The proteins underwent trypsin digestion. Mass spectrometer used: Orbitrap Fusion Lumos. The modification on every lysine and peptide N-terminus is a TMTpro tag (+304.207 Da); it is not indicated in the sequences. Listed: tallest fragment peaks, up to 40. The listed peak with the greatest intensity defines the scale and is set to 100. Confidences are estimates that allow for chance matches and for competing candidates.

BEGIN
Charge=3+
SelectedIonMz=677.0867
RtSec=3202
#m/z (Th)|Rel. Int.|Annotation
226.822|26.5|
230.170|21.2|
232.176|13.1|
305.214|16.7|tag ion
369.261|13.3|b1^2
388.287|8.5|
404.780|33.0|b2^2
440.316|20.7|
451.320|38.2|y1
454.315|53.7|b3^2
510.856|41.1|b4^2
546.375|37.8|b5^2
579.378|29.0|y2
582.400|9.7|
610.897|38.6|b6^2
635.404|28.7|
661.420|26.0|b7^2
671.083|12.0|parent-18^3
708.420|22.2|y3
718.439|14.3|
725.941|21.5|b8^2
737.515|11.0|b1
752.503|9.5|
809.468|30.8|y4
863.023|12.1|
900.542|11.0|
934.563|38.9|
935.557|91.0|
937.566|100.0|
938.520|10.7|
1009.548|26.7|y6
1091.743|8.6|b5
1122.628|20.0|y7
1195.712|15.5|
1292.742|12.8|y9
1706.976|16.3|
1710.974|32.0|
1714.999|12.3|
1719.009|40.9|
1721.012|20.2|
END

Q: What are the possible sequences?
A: KAVLAETEQK, 99%

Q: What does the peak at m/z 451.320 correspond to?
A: The signal at m/z 451.320 corresponds to y1, namely the last residue (K), charge 1+.

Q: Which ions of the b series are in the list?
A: b1, b2, b3, b4, b5, b6, b7 and b8.